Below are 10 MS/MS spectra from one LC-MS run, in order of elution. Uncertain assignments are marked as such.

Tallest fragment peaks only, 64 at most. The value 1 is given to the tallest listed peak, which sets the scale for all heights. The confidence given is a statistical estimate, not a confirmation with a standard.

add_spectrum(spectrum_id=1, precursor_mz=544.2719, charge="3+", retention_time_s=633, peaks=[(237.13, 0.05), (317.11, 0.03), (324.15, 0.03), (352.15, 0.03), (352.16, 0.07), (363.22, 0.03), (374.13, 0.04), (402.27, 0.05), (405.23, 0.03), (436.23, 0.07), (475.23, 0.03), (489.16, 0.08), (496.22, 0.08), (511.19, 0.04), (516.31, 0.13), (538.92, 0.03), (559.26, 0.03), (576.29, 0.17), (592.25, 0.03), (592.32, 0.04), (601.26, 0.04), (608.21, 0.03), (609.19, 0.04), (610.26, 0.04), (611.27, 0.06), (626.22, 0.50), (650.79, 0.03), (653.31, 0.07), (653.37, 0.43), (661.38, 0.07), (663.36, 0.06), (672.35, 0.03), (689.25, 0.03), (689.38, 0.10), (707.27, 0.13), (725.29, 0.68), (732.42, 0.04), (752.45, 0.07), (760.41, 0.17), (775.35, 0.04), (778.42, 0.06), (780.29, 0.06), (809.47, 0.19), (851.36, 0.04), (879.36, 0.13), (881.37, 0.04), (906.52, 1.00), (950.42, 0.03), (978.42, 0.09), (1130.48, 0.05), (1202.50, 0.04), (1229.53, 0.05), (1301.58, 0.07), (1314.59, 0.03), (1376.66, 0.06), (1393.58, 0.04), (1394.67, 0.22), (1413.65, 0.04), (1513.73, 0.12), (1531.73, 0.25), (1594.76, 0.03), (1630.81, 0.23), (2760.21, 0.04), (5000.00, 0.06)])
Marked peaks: y4 402.27; y5 +N 516.31; y6 +H 653.37; y7 +V 752.45; y8 +G 809.47; y8 2+ 405.23; y9 +P 906.52; y14 1394.67; y15 +H 1531.73; b2 +VH 237.13; b3 +D 352.16; b5 +GS 496.22; b6 +N 610.26; b7 +D 725.29; b9 +PG 879.36; b10 +V 978.42; b12 +HN 1229.53; b13 2+ +A 650.79; b14 +L 1413.65; y14-H2O 1376.66; y15-H2O 1513.73; b6-H2O 592.25; b7-H2O 707.27; a9 851.36; precursor 1630.81; internal SND 317.11; internal DGSN 374.13; internal HNAL 436.23; internal PGVHNA 576.29
Matches:
1) VHDGSNDPGVHNALAK (99%)

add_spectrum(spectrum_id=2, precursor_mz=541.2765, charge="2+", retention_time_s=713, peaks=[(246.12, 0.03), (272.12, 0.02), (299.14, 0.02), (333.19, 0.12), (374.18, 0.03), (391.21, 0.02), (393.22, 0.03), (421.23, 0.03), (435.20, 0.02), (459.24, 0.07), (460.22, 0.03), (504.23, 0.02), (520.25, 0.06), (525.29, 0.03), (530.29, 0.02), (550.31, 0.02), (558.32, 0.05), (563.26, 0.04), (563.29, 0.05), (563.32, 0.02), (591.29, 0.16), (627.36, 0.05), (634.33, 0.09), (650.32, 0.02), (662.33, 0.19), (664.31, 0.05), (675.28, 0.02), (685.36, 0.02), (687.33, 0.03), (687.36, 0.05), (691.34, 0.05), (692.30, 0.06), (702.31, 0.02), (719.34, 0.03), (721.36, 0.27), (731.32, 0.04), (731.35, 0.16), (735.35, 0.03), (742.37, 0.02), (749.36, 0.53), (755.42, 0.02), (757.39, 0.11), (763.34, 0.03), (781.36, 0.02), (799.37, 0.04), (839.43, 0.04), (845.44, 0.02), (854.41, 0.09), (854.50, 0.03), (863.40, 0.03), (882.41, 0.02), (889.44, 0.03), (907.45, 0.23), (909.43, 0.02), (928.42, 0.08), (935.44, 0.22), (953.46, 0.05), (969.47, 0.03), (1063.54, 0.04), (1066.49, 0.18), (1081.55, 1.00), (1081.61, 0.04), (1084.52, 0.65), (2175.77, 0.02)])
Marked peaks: y2 +WK 333.19; y6 691.34; y7 +Y 854.41; b3 +ARY 391.21; b4 +E 520.25; b5 +A 591.29; b6 +A 662.33; b7 +S 749.36; b8 +W 935.44; b7-H2O 731.35; a5 563.29; a6 634.33; a7 721.36; a8 907.45; precursor 1081.55
Matches:
1) ARYEAASWK (99%)

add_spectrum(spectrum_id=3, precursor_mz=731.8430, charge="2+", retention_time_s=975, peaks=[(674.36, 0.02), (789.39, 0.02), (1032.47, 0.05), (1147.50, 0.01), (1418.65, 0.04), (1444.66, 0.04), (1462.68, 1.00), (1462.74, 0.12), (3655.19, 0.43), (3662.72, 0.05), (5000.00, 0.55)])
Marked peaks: y5 674.36; y6 +D 789.39; y8 +QD 1032.47; y9 +D 1147.50; precursor 1462.68
Matches:
1) TTLDQDDEVRDR (90%)

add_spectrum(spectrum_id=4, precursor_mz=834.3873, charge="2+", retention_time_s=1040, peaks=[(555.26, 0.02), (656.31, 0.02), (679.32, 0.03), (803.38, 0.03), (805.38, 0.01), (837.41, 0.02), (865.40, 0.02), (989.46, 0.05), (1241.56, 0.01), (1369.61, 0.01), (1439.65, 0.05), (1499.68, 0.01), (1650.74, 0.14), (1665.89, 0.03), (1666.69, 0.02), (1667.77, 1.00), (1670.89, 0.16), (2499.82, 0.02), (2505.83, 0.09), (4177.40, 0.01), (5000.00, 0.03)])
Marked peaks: y4 555.26; y5 +T 656.31; y6 +F 803.38; y7 +W 989.46; y11 1439.65; b6 679.32; b7 +W 865.40; a7 837.41; precursor 1667.77
Matches:
1) VEAQNHWFTHNER (90%)

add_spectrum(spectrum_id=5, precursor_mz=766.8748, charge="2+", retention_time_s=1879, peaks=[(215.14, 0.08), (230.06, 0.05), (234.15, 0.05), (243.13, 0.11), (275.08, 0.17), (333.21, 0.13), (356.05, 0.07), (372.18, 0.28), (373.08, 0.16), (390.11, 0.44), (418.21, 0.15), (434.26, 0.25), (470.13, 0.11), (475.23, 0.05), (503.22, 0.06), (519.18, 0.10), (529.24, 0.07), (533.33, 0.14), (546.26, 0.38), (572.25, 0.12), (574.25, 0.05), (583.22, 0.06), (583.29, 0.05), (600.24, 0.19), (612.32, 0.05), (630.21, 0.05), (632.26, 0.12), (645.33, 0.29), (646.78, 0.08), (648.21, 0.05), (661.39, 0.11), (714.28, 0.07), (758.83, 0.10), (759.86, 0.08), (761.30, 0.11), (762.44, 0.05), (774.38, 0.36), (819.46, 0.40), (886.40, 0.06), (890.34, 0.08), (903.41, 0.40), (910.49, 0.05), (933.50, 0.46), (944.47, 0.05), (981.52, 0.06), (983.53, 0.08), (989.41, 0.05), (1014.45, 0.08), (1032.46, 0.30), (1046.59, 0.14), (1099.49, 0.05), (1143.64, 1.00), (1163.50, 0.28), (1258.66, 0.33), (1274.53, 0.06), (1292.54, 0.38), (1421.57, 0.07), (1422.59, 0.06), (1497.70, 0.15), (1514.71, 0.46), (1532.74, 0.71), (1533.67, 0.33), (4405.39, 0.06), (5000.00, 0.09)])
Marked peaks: y2 +SK 234.15; y3 +V 333.21; y4 +T 434.26; y5 +V 533.33; y6 +Q 661.39; y7 +T 762.44; y8 +G 819.46; y9 +N 933.50; y10 +I 1046.59; y11 +P 1143.64; y12 +D 1258.66; b2 +C(cam)N 275.08; b3 +D 390.11; b5 +PI 600.24; b6 +N 714.28; b10 1099.49; b3-NH3 373.08; b4-NH3 470.13; b5-NH3 583.22; a5 572.25; precursor 1532.74
Matches:
1) C(cam)NDPINGTQVTVSK (99%)

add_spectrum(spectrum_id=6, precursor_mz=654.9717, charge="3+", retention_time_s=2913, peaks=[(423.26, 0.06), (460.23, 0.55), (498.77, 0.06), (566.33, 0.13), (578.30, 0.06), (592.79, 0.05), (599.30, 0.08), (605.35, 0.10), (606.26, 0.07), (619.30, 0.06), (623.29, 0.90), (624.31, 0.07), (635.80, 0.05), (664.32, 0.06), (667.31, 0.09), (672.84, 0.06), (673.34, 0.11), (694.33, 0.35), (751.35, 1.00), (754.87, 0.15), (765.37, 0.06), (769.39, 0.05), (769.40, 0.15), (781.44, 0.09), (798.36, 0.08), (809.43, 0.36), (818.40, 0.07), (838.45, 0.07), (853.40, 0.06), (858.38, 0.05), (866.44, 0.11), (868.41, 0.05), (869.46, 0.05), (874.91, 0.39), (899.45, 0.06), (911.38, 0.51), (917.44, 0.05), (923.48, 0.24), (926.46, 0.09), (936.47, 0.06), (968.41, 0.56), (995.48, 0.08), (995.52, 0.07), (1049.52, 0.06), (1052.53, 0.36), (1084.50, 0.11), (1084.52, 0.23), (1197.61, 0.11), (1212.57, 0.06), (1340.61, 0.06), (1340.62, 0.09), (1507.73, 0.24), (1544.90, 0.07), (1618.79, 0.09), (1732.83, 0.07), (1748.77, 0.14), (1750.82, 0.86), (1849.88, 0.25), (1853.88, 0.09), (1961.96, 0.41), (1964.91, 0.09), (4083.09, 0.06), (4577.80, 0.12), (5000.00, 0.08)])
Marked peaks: y4 460.23; y5 +Y 623.29; y6 +A 694.33; y7 +G 751.35; y8 +C(cam) 911.38; y9 +G 968.41; y15 1748.77; y15 2+ 874.91; b5 566.33; b7 +GW 809.43; b8 +W 995.52; b9 +G 1052.53; b10 +C(cam) 1212.57; b12 +GA 1340.62; y5-NH3 606.26; b6-H2O 605.35; a7 781.44
Matches:
1) TIIHTGWWGC(cam)GAYGNNR (99%)

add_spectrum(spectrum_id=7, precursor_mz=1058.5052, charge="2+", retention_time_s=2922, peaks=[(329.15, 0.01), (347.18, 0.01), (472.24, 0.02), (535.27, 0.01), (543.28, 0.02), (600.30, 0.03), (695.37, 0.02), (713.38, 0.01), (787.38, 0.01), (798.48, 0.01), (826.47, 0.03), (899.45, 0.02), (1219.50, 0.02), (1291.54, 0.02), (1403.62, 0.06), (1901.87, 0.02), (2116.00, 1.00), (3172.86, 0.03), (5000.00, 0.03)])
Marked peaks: y8 899.45; y10 +C(cam)C(cam) 1219.50; y12 +LA 1403.62; y14 2+ +GI 787.38; y17 +QEA 1901.87; b4 472.24; b5 +A 543.28; b6 +G 600.30; b7 +I 713.38; b8 +L 826.47; b7-H2O 695.37; a8 798.48; precursor 2116.00
Matches:
1) TLQEAGILAC(cam)C(cam)HSAAWEAK (90%)

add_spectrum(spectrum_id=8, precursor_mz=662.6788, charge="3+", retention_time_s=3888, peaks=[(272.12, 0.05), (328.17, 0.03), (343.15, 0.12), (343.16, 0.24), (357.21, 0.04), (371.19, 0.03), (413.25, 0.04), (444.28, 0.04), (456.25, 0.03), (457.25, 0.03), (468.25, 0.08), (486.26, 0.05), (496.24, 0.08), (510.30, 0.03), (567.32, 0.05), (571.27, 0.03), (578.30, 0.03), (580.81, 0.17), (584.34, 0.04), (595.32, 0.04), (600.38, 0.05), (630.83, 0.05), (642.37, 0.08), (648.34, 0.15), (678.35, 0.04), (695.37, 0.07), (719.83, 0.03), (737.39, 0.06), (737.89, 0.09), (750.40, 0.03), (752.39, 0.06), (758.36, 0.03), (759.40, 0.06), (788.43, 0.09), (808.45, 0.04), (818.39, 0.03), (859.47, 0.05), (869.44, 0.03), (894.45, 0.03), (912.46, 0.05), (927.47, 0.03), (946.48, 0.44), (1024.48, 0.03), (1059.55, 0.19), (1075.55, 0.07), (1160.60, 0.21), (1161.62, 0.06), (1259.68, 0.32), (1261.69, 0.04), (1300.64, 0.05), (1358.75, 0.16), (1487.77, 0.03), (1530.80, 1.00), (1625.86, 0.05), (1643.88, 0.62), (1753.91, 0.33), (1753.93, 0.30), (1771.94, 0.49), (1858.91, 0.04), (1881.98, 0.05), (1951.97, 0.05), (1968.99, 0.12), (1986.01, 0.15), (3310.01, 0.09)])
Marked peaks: y4 444.28; y5 +R 600.38; y8 +GEC(cam) 946.48; y9 +I 1059.55; y10 +T 1160.60; y10 2+ 580.81; y11 +V 1259.68; y12 +V 1358.75; y13 2+ +D 737.39; y14 +G 1530.80; y15 +I 1643.88; y16 +Q 1771.94; b3 +DVQ 343.16; b4 +I 456.25; b9 927.47; y15-H2O 1625.86; y16-H2O 1753.93; b5-NH3 496.24; internal GDV 272.12; internal GDVV 371.19; y13 2+ isotope 737.89
Matches:
1) DVQIGDVVTIGEC(cam)RPLSK (90%)

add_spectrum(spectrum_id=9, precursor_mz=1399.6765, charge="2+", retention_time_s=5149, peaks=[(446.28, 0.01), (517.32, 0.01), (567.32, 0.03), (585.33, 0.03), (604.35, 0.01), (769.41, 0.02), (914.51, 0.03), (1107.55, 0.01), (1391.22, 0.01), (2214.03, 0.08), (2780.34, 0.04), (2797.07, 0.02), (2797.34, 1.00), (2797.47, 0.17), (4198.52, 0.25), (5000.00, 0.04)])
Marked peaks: y3 +WLK 446.28; y4 +A 517.32; y5 +S 604.35; y9 914.51; y20 2214.03; b6 585.33; b8 +PS 769.41; b6-H2O 567.32
Matches:
1) LALDATPSPNNEQMWDTPAAASAWLK (60%)
2) something unlisted (40%)

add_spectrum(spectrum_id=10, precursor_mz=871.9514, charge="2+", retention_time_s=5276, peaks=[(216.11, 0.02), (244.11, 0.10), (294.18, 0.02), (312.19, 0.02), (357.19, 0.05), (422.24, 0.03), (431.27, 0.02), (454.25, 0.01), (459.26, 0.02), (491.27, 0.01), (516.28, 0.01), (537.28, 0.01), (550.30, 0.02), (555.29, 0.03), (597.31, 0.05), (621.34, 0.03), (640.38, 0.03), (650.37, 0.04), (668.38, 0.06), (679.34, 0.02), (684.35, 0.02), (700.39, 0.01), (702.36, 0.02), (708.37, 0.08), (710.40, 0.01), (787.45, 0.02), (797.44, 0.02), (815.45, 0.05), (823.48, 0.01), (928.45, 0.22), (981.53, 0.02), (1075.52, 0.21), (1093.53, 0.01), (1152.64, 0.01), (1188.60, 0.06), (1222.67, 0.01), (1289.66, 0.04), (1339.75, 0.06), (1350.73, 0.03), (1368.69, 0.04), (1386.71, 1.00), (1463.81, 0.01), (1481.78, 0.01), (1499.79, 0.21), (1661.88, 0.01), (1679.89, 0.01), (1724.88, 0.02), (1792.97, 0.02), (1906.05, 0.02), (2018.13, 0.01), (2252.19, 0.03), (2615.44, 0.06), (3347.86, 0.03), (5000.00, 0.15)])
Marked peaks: y2 +FK 294.18; y4 +GA 422.24; y5 +Q 550.30; y6 +A 621.34; y7 +S 708.37; y9 +GY 928.45; y11 +FL 1188.60; y12 +T 1289.66; y13 +P 1386.71; y14 +L 1499.79; b2 +GW 244.11; b3 +L 357.19; b4 +P 454.25; b5 +T 555.29; b6 +F 702.36; b7 +L 815.45; y13-H2O 1368.69; y14-H2O 1481.78; b5-H2O 537.28; b6-H2O 684.35; b7-H2O 797.44; a2 216.11; a7 787.45; internal LPT 312.19; internal LPTF 459.26; internal PTFLG 516.28; internal PTFLGY 679.34
Matches:
1) GWLPTFLGYSAQGAFK (99%)
Probable co-eluting peptide: HGPHPASLIALQQISELLLPHTSR, charge 3, m/z 872.48; its peaks: y5 597.31; y6 710.40; y7 823.48; b10 981.53; y10 1152.64; b12 1222.67; b13 1350.73; b14 1463.81; b16 1679.89; b17 1792.97; b18 1906.05

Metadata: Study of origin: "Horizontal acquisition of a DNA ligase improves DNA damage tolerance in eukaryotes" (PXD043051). Sampled organism(s): Adineta vaga. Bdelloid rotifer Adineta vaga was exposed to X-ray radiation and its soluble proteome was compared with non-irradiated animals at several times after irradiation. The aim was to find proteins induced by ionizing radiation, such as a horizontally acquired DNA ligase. Sample conditions: material: whole animal soluble protein extract. Proteins were digested with trypsin. Data were collected on timsTOF Pro.